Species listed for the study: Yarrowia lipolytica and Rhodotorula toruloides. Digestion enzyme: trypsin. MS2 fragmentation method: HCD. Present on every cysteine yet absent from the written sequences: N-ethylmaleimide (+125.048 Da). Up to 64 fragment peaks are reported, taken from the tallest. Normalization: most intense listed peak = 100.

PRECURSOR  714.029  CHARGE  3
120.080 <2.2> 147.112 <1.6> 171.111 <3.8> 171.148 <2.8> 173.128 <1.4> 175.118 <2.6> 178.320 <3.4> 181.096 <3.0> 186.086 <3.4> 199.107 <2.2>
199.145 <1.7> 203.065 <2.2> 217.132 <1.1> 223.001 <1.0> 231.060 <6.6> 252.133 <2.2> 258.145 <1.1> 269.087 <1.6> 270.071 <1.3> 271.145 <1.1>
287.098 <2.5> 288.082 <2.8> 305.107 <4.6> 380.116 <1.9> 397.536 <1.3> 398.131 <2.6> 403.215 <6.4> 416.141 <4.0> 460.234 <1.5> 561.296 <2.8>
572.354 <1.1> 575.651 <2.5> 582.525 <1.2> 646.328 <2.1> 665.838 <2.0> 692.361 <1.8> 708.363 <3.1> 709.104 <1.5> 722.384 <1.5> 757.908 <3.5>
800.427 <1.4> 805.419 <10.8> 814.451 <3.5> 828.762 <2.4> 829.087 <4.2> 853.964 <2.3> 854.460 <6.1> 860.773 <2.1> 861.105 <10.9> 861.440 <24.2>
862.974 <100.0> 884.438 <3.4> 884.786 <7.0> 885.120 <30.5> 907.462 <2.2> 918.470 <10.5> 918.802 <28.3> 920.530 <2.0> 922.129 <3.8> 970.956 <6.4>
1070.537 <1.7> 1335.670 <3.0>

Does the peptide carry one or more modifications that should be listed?
Nope.

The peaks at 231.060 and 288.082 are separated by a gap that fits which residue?
Delta = 57.022; match: glycine (G) (residue mass 57.021).

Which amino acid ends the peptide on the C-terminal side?
It is arginine (R).

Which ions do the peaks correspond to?
ion	m/z
y1 +R	175.118
y5	561.296
y6 +F	708.363
y7 +P	805.419
y7++	403.215
y8++ +N	460.234
y13++	722.384
y14++ +A	757.908
y15++ +L	814.451
y16++ +P	862.974
b2 +DD	231.060
b3 +G	288.082
b4 +Q	416.141
b13	1335.670
y16-H2O++	853.964
y16-NH3++	854.460
b3-H2O	270.071
b4-H2O	398.131
a2	203.065
precursor++	1070.537
int. AV	171.111
int. GQ	186.086
imm(F)	120.080

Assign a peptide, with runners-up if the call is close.
DDGQPLARPAVTNPFASLDR, 0.99

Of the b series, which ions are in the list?
b2, b3, b4 and b13.

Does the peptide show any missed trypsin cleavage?
There are none.

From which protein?
Fucosyltransferase (FGENESH: predicted gene_14.193, A0A0K3CQ40, Rhodotorula toruloides), residues 384 to 403; it is shared, with other genes numbering 1.